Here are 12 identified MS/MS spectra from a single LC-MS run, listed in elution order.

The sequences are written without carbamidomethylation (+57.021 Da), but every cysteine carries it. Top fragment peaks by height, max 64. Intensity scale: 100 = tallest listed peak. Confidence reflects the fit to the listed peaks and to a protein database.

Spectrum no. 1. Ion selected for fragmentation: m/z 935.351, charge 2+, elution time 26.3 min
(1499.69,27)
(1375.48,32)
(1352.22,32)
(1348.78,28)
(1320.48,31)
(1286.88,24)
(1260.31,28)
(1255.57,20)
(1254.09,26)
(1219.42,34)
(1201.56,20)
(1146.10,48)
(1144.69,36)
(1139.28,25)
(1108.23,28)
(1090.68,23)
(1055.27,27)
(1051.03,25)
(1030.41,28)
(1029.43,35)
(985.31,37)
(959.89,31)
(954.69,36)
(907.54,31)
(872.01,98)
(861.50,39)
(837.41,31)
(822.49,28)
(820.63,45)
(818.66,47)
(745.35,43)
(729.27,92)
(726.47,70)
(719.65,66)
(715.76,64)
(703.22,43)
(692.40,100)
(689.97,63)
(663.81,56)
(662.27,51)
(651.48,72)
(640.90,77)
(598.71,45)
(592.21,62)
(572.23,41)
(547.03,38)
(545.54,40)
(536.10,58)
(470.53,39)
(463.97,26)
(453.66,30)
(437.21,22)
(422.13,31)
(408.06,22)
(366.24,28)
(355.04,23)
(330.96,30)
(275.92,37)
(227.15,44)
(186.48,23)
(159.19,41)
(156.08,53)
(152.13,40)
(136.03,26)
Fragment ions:
mz,ion
156.08,y1 +H
227.15,y2 +A
355.04,y4 +GA
726.47,y7 +NPC
1029.43,y10 +TSD
1030.41,y10 iso1
Best match: YSNMGCQTSDNPCGAAH, probability 90%

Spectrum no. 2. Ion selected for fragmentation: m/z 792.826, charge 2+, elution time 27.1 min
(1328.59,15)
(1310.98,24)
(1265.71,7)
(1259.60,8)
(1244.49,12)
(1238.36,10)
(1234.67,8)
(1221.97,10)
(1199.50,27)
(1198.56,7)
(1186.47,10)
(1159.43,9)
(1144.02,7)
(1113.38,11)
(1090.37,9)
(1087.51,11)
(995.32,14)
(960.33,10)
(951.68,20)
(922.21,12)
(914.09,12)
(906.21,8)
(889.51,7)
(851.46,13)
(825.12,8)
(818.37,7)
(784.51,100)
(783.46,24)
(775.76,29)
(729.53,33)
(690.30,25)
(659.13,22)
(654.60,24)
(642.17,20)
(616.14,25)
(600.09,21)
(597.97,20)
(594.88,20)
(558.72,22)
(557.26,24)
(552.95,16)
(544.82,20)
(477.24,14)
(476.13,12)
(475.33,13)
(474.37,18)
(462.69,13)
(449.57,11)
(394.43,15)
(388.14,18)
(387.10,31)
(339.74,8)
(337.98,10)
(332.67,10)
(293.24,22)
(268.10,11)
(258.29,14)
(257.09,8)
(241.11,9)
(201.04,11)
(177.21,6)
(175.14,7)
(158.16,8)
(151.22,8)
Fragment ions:
mz,ion
175.14,y1 +R
474.37,y4 +TVV
690.30,y6 +SE
951.68,y8 +TC
1198.56,y10 +SC
600.09,y10 2+
258.29,b2 +CP
387.10,b3 +E
158.16,y1-NH3
257.09,y2-NH3
616.14,b5-H2O
Best match: CPESCTCSETVVR, probability 99%

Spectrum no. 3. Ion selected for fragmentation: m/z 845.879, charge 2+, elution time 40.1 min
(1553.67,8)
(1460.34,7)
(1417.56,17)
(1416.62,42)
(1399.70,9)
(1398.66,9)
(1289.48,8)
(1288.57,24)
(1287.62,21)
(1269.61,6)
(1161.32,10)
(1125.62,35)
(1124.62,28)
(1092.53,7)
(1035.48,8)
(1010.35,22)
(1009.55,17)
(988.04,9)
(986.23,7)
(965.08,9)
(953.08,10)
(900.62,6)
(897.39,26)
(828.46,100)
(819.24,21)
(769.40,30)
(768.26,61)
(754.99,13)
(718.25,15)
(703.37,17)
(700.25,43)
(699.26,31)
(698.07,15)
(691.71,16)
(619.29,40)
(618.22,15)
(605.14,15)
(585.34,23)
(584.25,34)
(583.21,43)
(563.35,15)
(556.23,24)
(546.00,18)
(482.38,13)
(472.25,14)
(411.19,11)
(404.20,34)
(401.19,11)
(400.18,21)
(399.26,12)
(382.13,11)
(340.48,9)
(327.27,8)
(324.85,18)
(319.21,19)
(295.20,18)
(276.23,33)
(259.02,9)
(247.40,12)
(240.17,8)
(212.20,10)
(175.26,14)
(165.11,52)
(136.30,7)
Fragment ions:
mz,ion
175.26,y1 +R
319.21,y3 +GS
482.38,y4 +Y
583.21,y5 +T
768.26,y7 +GQ
1009.55,y9 +LQ
1124.62,y10 +D
1287.62,y11 +Y
276.23,b2 +M[Oxidation]Q
404.20,b3 +Q
1269.61,y11-H2O
1398.66,y12-NH3
259.02,b2-NH3
136.30,immonium Y
769.40,y7 iso1
1399.70,y12-NH3 iso1
Best match: M[Oxidation]QQYDLQGQTYGSR, probability 99%

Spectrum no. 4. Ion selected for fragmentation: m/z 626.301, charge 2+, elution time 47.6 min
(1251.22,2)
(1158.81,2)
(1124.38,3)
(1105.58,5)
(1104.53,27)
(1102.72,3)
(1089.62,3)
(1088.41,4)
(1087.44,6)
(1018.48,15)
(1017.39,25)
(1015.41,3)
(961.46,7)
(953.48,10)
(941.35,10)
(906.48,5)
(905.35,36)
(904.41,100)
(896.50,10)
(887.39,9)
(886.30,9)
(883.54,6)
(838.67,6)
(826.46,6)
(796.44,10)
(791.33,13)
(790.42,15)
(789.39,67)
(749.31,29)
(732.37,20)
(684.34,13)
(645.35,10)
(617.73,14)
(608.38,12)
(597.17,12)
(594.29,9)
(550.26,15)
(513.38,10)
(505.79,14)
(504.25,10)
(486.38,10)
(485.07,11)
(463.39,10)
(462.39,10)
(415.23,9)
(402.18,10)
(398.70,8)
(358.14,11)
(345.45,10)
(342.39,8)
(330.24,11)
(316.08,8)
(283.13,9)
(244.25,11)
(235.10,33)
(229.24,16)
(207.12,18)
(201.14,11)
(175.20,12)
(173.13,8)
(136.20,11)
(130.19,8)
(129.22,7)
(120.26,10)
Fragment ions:
mz,ion
175.20,y1 +R
402.18,y3 +QV
645.35,y5 +NE
732.37,y6 +S
789.39,y7 +G
904.41,y8 +D
1017.39,y9 +I
1104.53,y10 +S
235.10,b2 +FS
1087.44,y10-NH3
330.24,b3-H2O
961.46,b9-NH3
207.12,a2
790.42,y7 iso1
905.35,y8 iso1
1018.48,y9 iso1
1088.41,y10-NH3 iso1
1105.58,y10 iso1
Best match: FSIDGSNEQVR, probability 99%

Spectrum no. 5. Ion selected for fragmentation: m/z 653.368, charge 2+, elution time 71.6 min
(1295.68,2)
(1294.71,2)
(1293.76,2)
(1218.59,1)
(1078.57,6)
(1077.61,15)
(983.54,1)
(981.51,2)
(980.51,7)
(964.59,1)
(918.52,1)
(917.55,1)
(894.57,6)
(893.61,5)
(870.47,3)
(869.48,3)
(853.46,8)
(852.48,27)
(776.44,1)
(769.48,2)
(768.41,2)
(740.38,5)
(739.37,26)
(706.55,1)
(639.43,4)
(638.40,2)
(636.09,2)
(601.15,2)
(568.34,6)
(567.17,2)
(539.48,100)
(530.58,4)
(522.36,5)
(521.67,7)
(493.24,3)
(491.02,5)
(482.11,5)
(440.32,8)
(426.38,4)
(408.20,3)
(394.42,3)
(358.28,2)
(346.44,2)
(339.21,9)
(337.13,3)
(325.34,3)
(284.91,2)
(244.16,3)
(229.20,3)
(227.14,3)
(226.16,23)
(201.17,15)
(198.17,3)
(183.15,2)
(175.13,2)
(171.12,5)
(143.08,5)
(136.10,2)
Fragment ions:
mz,ion
175.13,y1 +R
440.32,y4 +GHA
739.37,y7 +SIV
852.48,y8 +L
980.51,y9 +Q
491.02,y9 2+
1077.61,y10 +P
567.17,b5
201.17,a2
539.48,y10 2+ or y5
740.38,y7 iso1
853.46,y8 iso1
981.51,y9 iso1
1078.57,y10 iso1
Best match: DIPQLSIVGHAR, probability 99%

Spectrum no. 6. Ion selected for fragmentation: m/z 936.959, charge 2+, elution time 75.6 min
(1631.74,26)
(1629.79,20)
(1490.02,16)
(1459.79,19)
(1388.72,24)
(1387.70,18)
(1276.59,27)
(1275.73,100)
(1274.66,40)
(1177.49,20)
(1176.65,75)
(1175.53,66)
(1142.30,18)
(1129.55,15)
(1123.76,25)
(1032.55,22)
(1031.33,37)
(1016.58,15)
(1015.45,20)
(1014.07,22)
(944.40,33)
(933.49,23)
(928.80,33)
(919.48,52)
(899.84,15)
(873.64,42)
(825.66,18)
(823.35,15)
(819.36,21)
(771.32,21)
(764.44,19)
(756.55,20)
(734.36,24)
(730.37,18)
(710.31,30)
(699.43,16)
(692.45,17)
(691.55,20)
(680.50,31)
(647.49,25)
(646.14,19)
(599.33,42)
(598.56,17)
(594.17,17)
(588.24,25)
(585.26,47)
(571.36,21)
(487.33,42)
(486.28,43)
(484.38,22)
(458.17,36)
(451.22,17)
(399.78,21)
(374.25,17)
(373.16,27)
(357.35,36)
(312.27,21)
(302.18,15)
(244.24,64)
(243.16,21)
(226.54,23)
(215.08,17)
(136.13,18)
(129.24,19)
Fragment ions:
mz,ion
244.24,y2 +PK
357.35,y3 +L
710.31,y6 +SHE
873.64,y7 +Y
944.40,y8 +A
1015.45,y9 +A
1175.53,y10 +C
588.24,y10 2+
1274.66,y11 +V
730.37,y13 2+ +AI
243.16,b2 +IE
599.33,b6
1629.79,b15
215.08,a2
571.36,a6
486.28,y4 or b5
1387.70,y12 or b13
928.80,precursor-NH3 2+
136.13,immonium Y
1016.58,y9 iso1
Best match: IEGDAIVCAAYSHELPK, probability 99%

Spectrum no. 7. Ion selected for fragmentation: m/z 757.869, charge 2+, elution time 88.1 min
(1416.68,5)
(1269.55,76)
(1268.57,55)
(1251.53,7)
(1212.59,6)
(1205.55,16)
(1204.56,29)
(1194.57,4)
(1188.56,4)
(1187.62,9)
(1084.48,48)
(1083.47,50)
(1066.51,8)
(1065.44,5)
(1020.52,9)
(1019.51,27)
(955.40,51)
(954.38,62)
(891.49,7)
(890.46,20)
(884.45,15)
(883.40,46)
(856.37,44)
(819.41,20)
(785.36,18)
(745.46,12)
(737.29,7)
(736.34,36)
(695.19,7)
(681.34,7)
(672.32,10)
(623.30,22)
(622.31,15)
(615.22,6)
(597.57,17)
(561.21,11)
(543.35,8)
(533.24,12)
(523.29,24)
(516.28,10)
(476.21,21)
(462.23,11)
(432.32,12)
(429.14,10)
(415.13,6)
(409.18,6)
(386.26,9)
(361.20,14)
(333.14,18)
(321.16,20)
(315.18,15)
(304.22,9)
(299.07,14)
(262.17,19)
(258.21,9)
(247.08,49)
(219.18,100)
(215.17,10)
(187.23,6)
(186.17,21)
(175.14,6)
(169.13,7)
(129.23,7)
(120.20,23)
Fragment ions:
mz,ion
175.14,y1 +R
262.17,y2 +S
361.20,y3 +V
476.21,y4 +D
623.30,y5 +M[Oxidation]
736.34,y6 +L
883.40,y7 +F
954.38,y8 +A
1083.47,y9 +E
1268.57,y11 +GQ
247.08,b2 +VF
304.22,b3 +G
432.32,b4 +Q
561.21,b5 +E
1065.44,y9-H2O
1066.51,y9-NH3
1194.57,y10-NH3
1251.53,y11-NH3
415.13,b4-NH3
543.35,b5-H2O
615.22,b6-NH3
219.18,a2
533.24,a5
120.20,immonium F
737.29,y6 iso1
884.45,y7 iso1
Best match: VFGQEAFLM[Oxidation]DVSR, probability 99%

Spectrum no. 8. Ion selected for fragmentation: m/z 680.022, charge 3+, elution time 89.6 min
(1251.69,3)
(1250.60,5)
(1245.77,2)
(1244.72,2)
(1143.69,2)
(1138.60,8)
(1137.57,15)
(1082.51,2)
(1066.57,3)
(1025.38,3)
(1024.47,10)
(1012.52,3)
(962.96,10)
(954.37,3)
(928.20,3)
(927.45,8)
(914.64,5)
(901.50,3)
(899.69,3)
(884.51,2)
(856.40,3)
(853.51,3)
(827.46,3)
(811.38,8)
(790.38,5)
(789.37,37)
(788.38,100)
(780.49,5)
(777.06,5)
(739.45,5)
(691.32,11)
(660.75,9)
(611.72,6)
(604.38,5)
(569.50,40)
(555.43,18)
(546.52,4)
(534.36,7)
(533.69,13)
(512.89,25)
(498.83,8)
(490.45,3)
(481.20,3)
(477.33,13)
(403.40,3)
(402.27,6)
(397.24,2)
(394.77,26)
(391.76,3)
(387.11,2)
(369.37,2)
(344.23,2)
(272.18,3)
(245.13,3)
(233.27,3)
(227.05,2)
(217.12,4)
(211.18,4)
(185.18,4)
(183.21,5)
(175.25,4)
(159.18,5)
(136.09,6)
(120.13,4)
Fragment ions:
mz,ion
175.25,y1 +R
402.27,y3 +QV
604.38,y5 +SD
691.32,y6 +S
788.38,y7 +P
394.77,y7 2+
901.50,y8 +I
1143.69,y11 +GNA
1244.72,y12 +T
498.83,y14 3+ +IH
914.64,y16 2+ +FW
962.96,y17 2+ +P
211.18,b2 +IP
1066.57,b9
533.69,b9 2+
1137.57,b10 +A
569.50,b10 2+
1250.60,b11 +I
884.51,y8-NH3
183.21,a2
120.13,immonium F
159.18,immonium W
789.37,y7 iso1
1138.60,b10 iso1
1245.77,y12 iso1
1251.69,b11 iso1
Best match: IPFWIHTGNAIPSSDQVR, probability 99%

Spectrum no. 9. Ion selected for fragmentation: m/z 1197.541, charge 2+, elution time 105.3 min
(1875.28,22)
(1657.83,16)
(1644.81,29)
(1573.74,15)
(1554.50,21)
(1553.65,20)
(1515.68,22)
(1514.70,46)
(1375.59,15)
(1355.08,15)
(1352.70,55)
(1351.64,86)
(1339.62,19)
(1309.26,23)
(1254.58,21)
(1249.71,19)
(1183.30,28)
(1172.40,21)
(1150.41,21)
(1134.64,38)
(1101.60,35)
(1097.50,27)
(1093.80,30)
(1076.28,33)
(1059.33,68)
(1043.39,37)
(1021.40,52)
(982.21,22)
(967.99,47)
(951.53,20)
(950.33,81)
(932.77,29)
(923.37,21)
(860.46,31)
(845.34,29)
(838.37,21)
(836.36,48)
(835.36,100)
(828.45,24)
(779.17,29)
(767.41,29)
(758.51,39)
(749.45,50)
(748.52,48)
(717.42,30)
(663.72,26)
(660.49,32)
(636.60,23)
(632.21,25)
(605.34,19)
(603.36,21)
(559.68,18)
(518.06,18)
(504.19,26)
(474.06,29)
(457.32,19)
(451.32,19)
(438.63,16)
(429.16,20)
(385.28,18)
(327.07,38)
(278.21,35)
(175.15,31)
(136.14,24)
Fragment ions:
mz,ion
175.15,y1 +R
451.32,y3 +LY
748.52,y6 +PSL
835.36,y7 +S
950.33,y8 +D
1021.40,y9 +A
1134.64,y10 +L
1351.64,y12 +GC
1514.70,y13 +Y
1059.33,y18 2+
278.21,b2 +YN
1043.39,b8
836.36,y7 iso1
1352.70,y12 iso1
1515.68,y13 iso1
Best match: YNPDNFEYGCLADSPSLLYR, probability 99%

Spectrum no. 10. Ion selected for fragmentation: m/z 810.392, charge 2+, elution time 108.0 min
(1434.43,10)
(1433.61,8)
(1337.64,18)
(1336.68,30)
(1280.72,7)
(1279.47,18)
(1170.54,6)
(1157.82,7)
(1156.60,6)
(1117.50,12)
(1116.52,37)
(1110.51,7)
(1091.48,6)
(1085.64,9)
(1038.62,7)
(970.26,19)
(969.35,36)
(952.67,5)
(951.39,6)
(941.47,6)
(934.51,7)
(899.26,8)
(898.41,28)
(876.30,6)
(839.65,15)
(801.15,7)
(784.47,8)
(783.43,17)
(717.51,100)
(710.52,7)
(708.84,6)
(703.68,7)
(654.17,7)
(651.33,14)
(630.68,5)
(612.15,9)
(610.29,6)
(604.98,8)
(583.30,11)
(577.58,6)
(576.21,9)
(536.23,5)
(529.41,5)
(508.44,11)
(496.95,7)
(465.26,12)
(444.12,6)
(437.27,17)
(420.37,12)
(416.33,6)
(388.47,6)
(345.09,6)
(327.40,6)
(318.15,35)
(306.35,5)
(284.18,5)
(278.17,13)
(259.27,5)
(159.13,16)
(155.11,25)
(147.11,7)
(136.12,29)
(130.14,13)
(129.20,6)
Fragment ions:
mz,ion
147.11,y1 +K
278.17,y2 +M
420.37,y4 +AA
583.30,y5 +Y
783.43,y7 +SL
898.41,y8 +D
969.35,y9 +A
1116.52,y10 +F
1279.47,y11 +Y
1336.68,y12 +G
1433.61,y13 +P
717.51,y13 2+
284.18,b3 +SVP
651.33,b6 +GYF
129.20,y1-H2O
130.14,y1-NH3
951.39,y9-H2O
159.13,a2
136.12,immonium Y
784.47,y7 iso1
899.26,y8 iso1
970.26,y9 iso1
1117.50,y10 iso1
1337.64,y12 iso1
Best match: SVPGYFADSLYAAMK, probability 99%

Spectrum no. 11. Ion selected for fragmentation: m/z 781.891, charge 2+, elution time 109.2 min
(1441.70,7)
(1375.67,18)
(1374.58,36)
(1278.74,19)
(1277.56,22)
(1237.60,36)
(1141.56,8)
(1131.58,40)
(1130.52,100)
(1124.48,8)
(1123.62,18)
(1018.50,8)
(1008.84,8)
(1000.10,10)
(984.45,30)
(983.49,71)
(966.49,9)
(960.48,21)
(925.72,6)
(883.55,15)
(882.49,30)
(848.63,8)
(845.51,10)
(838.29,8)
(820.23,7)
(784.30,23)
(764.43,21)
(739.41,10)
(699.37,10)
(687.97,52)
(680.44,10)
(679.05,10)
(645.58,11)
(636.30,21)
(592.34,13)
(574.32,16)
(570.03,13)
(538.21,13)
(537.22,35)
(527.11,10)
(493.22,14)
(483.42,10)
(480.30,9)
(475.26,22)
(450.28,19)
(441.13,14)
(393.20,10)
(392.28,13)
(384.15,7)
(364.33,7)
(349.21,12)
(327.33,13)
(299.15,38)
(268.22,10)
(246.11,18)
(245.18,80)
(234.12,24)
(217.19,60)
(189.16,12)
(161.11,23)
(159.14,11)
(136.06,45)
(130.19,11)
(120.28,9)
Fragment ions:
mz,ion
234.12,y2 +SK
349.21,y3 +D
450.28,y4 +T
537.22,y5 +S
636.30,y6 +V
392.28,y7 2+ +F
882.49,y8 +V
983.49,y9 +T
1130.52,y10 +F
1277.56,y11 +F
1374.58,y12 +P
687.97,y12 2+
189.16,b2 +TS
966.49,y9-NH3
483.42,y9-H2O 2+
268.22,b3-H2O
161.11,a2
538.21,y5 iso1
883.55,y8 iso1
984.45,y9 iso1
1131.58,y10 iso1
1278.74,y11 iso1
1375.67,y12 iso1
Best match: TSPFFTVFVSTDSK, probability 99%

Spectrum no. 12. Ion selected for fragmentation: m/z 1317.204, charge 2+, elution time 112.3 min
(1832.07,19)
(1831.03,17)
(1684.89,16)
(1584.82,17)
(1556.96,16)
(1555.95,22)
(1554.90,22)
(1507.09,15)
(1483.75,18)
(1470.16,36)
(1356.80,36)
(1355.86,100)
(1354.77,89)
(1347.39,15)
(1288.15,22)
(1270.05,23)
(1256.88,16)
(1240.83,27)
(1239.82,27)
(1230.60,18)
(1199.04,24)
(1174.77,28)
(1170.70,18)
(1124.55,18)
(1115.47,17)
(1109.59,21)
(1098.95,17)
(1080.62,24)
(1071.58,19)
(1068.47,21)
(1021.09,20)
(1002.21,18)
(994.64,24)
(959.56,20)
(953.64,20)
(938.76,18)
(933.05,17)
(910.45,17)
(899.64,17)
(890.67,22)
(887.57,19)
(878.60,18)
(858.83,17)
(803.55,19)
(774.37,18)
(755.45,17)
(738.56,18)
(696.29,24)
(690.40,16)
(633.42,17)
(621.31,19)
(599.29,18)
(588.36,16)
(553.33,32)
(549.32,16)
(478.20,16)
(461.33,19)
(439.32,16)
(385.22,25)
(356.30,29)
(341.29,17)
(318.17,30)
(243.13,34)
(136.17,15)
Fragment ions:
mz,ion
774.37,y8
887.57,y9 +I
1071.58,y11 +AL
1170.70,y12 +V
1354.77,y14 +PS
1483.75,y15 +E
1554.90,y16 +A
1831.03,y18 +FE
318.17,b3 +M[Oxidation]VA
478.20,b4 +C
690.40,b6 +IV
803.55,b7 +L
341.29,y3-H2O
1239.82,y13-H2O
1555.95,y16 iso1
1832.07,y18 iso1
Best match: M[Oxidation]VACIVLFEAEPSVALISSLAGALR, probability 90%

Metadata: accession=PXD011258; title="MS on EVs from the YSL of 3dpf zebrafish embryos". The sample under study is from Danio rerio. The study characterises extracellular vesicles (exosomes) in zebrafish using CD63-pHluorin as a marker. EVs from cultured zebrafish fibroblasts were profiled first. Then EVs from dissociated 3 dpf embryos expressing CD63-pHluorin in the yolk syncytial layer were enriched by GFP-trap and compared with a background pull-down from non-expressing control embryos. Sample conditions: material: extracellular vesicles. The protein sample was treated with trypsin for digestion. The instrument in this experiment was LTQ Orbitrap; ions were fragmented by HCD. Fragment tolerance: 0.5 m/z.